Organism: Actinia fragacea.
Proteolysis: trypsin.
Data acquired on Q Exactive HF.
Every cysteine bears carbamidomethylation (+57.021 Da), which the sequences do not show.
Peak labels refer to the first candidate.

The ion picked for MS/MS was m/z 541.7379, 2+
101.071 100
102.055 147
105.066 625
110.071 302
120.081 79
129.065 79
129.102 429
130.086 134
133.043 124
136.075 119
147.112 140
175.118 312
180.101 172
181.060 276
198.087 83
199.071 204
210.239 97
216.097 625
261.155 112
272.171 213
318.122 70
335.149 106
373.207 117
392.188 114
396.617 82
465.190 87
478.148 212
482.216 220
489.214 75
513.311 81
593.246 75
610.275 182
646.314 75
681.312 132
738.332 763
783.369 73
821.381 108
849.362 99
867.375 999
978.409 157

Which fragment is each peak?
175.118 → y1
335.149 → y2
482.216 → y3
610.275 → y4
681.312 → y5
738.332 → y6
867.375 → y7
216.097 → b2
318.122 → y2-17
465.190 → y3-17
593.246 → y4-17
849.362 → y7-18
978.409 → y8-17
489.214 → y8-18^2+
198.087 → b2-18
199.071 → b2-17
129.065 → int. GA
101.071 → imm Q
102.055 → imm E
120.081 → imm F
133.043 → imm C(cam)

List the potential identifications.
SQEGAQFCR, 99%

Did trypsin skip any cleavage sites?
No.